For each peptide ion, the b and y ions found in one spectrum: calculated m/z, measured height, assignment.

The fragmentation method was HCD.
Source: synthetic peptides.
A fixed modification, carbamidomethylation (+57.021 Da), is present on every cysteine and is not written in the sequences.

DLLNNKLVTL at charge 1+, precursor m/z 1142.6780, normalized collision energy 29
229.118 11 b2+
233.150 1 y2+
342.202 9 b3+
456.245 11 b4+
570.288 22 b5+
573.397 14 y5+
687.440 6 y6+
698.383 20 b6+
801.483 7 y7+
811.467 100 b7+
910.536 88 b8+
914.567 3 y8+
1011.583 18 b9+
1027.651 3 y9+

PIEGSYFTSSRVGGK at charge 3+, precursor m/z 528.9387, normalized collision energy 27
147.113 8 y1+
204.134 3 y2+
211.144 18 b2+
261.156 2 y3+
340.187 4 b3+
345.698 3 y7++
396.222 7 y8++
469.756 5 y9++
484.240 4 b5+
551.288 6 y10++
613.296 4 b11++
623.315 26 y12++
647.304 8 b6+
687.836 100 y13++
690.389 11 y7+
744.378 33 y14++
791.437 13 y8+
794.372 4 b7+
938.505 4 y9+

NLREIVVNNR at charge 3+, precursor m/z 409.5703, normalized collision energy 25
175.119 4 y1+
192.621 1 b3++
202.106 1 y3++
228.134 2 b2+
251.640 8 y4++
257.143 4 b4++
289.162 5 y2+
301.174 3 y5++
313.685 4 b5++
363.219 2 b6++
384.235 1 b3+
403.205 64 y3+
500.288 18 y8++
502.273 100 y4+
513.278 23 b4+
556.830 10 y9++
601.342 22 y5+
626.362 57 b5+
714.426 1 y6+
725.430 31 b6+
824.499 1 b7+
843.468 1 y7+

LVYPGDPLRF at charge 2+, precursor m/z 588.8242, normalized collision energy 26
166.086 3 y1+
213.160 42 b2+
322.187 1 y2+
376.223 14 b3+
401.216 47 y7++
435.271 1 y3+
473.276 1 b4+
482.748 100 y8++
506.285 1 b9++
530.297 1 b5+
532.324 18 y4+
645.324 1 b6+
647.351 2 y5+
704.373 9 y6+
801.425 97 y7+
964.489 33 y8+
1063.557 2 y9+

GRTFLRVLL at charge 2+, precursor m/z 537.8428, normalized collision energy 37
132.102 37 y1+
214.130 29 b2+
245.186 38 y2+
288.169 4 b5++
315.178 7 b3+
366.219 97 b6++
415.753 19 b7++
462.246 28 b4+
472.295 31 b8++
500.355 23 y4+
509.332 7 y8++
575.330 30 b5+
613.440 33 y5+
760.508 59 y6+
861.556 100 y7+

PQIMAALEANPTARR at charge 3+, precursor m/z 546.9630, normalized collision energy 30
175.119 3 y1+
226.119 36 b2+
300.682 2 y5++
339.203 10 b3+
357.704 1 y6++
393.222 7 y7++
402.257 1 y3+
457.744 2 y8++
470.243 2 b4+
514.286 5 y9++
541.280 21 b5+
549.804 11 y10++
585.323 23 y11++
600.358 2 y5+
612.317 2 b6+
650.843 56 y12++
707.385 100 y13++
714.401 1 y6+
725.401 1 b7+
732.885 1 b14++
771.414 38 y14++
785.438 2 y7+
854.444 1 b8+
914.480 1 y8+
1169.639 1 y11+

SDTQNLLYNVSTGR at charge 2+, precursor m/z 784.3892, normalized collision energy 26
175.119 4 y1+
203.066 6 b2+
232.140 7 y2+
304.114 6 b3+
333.188 9 y3+
420.220 39 y4+
432.173 4 b4+
519.289 13 y5+
546.215 11 b5+
632.836 2 y11++
633.331 47 y6+
659.299 25 b6+
683.360 3 y12++
772.384 11 b7+
796.395 100 y7+
909.479 97 y8+
935.447 5 b8+
1022.563 29 y9+
1049.490 2 b9+
1136.606 41 y10+
1148.558 5 b10+
1235.590 1 b11+
1264.664 3 y11+
1365.712 1 y12+